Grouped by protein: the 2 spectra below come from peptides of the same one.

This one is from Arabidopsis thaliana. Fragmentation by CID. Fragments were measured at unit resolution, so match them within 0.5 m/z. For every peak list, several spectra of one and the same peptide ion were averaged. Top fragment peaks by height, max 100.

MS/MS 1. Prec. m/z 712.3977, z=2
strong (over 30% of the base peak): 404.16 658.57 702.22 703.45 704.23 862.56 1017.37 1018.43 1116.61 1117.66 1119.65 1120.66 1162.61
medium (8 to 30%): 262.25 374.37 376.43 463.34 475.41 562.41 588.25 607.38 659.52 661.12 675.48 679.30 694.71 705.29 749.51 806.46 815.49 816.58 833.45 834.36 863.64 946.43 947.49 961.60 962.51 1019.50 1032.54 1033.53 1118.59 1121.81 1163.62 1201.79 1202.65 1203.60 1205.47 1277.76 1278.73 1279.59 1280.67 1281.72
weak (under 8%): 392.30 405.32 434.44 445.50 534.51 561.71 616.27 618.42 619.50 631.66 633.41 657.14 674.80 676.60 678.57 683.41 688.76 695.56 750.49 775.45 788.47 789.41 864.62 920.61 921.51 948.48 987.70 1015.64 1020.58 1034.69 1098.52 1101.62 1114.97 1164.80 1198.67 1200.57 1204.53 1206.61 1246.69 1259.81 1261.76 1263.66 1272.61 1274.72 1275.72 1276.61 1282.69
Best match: (itraq8)-SAVLMNLESR [0.99]
Peak annotations: 262.25 y(2) | 618.42 y(5) | 749.51 y(6) | 862.56 y(7) | 961.60 y(8) | 1032.54 y(9) | 392.30 b(1) | 463.34 b(2) | 562.41 b(3) | 675.48 b(4) | 806.46 b(5) | 920.61 b(6) | 1033.53 b(7) | 1162.61 b(8) | 788.47 b(5)-H2O | 534.51 a(3) | 703.45 parent-H2O^2 | 676.60 b(4) M+1 | 750.49 y(6) M+1 | 863.64 y(7) M+1 | 921.51 b(6) M+1 | 962.51 y(8) M+1 | 1034.69 b(7) M+1 | 1163.62 b(8) M+1

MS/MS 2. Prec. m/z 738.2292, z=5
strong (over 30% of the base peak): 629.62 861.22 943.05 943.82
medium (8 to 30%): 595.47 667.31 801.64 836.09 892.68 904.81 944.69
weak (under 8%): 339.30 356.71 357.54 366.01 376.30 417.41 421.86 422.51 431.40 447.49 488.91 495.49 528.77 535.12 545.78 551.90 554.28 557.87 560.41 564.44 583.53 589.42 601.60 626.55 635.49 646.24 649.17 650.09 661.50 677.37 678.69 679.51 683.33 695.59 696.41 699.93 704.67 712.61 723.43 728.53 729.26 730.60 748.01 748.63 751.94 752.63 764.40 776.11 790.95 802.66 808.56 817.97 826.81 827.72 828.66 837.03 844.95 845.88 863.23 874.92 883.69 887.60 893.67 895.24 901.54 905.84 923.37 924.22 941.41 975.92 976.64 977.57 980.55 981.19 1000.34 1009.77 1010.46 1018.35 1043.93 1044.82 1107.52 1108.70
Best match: (itraq8)-AALTSLDMPLQGVSLPPPLADK(itraq8)VEPSK(itraq8) [0.99]
Peak annotations: 635.49 y(3) | 943.82 y(12)^2 | 667.31 y(13)^3 | 904.81 y(20)^3 | 943.05 y(21)^3 | 560.41 b(3) | 661.50 b(4) | 976.64 b(7) | 1107.52 b(8) | 801.64 b(13)^2 | 844.95 b(14)^2 | 836.09 b(14)-H2O^2 | 892.68 b(15)-H2O^2 | 861.22 y(19)^3 or b(6) | 977.57 b(7) M+1 | 1108.70 b(8) M+1

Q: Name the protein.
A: Probable mitochondrial-processing peptidase subunit alpha-1, mitochondrial (MPPalpha1, Q9ZU25).

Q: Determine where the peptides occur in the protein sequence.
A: AALTSLDMPLQGVSLPPPLADKVEPSK (51-77), SAVLMNLESR (425-434).

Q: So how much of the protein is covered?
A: Sequence coverage is 7% (37 of 503 residues).